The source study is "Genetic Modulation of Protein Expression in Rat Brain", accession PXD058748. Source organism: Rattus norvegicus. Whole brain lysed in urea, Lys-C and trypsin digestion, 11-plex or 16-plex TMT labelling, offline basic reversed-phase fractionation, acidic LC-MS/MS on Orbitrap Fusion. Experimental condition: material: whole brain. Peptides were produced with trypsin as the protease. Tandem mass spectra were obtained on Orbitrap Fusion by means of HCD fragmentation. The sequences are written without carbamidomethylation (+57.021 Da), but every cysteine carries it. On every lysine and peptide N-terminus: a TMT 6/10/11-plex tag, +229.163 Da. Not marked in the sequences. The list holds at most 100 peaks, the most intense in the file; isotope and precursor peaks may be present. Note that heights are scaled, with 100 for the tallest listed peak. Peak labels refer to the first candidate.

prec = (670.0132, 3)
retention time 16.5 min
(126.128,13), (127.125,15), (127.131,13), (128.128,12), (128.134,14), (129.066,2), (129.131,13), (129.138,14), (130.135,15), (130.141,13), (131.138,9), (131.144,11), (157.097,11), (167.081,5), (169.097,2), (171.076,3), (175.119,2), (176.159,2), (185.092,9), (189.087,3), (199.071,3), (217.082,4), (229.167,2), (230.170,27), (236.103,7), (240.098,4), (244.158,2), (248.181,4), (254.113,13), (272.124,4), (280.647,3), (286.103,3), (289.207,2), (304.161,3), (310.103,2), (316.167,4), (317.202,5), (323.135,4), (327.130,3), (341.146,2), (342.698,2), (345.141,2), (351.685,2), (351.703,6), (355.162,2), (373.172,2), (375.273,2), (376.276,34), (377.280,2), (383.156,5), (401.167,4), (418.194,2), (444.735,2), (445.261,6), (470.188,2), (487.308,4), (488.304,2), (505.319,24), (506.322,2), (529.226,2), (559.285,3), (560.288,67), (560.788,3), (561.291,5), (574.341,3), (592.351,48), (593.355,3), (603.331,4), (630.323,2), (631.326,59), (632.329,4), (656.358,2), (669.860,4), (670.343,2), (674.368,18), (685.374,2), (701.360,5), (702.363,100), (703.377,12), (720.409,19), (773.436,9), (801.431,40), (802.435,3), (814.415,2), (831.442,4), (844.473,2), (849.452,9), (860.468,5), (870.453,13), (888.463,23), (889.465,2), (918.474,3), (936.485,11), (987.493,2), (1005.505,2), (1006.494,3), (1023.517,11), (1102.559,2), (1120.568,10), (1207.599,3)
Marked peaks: y1 +K 376.28, y2 +E 505.32, y3 +S 592.35, y4 +Q 720.41, y5 +E 849.45, y6 +S 936.49, y7 +S 1023.52, y8 +P 1120.57, y9 +S 1207.60, b1 +S 317.20, b2 +Q 445.26, b3 +D 560.29, b4 +A 631.33, b5 +A 702.36, b6 +V 801.43, b7 +S 888.46, y2-H2O 487.31, y2-H2O++ 244.16, y3-H2O 574.34, y4-NH3 703.38, y4-H2O++ 351.70, y5-H2O 831.44, y6-H2O 918.47, y7-H2O 1005.51, y7-NH3 1006.49, y8-H2O 1102.56, b7-H2O 870.45, a1 289.21, a4 603.33, a5 674.37, a6 773.44, a7 860.47, int SP-CO 157.10, int SP-H2O 167.08, int SP 185.09, int SE-CO 189.09, int SE-H2O 199.07, int SE 217.08, int SPS-H2O 254.11, int SPS 272.12, int SEQ-H2O 327.13, int SEQ 345.14, int PSSE 401.17, int PSSEQ 529.23, tag ion 230.17, reporter 126.13, reporter 127.13, reporter 127.13, reporter 128.13, reporter 128.13, reporter 129.13, reporter 129.14, reporter 130.14, reporter 130.14, reporter 131.14, reporter 131.14, y1 M+1 377.28, y2 M+1 506.32, b3 M+1 561.29, y3 M+1 593.36, b4 M+1 632.33, b6 M+1 802.44, b7 M+1 889.47
Interpretation: SQDAAVSPSSEQSEK
How sure: 0.99
Modified residues: only the fixed ones
Monoisotopic mass: 2007.0162 Da
Intensity explained: 89%
Observed mass: 2007.018 Da